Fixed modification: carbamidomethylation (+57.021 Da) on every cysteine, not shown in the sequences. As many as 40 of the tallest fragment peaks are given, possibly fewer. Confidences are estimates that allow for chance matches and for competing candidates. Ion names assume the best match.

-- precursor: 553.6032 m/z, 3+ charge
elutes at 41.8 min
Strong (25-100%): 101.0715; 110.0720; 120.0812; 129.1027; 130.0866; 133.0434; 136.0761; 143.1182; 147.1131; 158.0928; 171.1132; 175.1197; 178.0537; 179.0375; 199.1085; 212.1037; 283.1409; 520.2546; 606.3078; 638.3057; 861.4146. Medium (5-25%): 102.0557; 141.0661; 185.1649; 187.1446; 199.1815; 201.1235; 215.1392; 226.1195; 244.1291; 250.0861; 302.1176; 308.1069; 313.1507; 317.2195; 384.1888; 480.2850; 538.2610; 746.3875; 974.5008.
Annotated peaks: 147.1131 = y1 | 317.2195 = y3 | 480.2850 = y4 | 746.3875 = y6 | 861.4146 = y7 | 974.5008 = y8 | 638.3057 = y11++ | 199.1085 = b2 | 313.1507 = b3 | 384.1888 = b4 | 538.2610 = b6 | 129.1027 = y1-H2O | 130.0866 = y1-NH3 | 606.3078 = y11-CH4SO++ | 520.2546 = b6-H2O | 171.1132 = a2 | 212.1037 = PN internal | 226.1195 = APG internal | 283.1409 = PNA internal | 302.1176 = PGM(ox) internal | 102.0557 = Imm-E | 110.0720 = Imm-H | 136.0761 = Imm-Y
Proposed sequence: TPNAPGM(ox)LDEHYGLK (prob. 0.98)
PTMs: oxidation on M7
Molecular formula: C72H111N19O24S
Precursor mass error: +6.5 ppm
Backbone bonds with an ion: 10 of 14
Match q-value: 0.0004

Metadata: Digestion enzyme: trypsin. Spectra were recorded on Q Exactive using HCD fragmentation.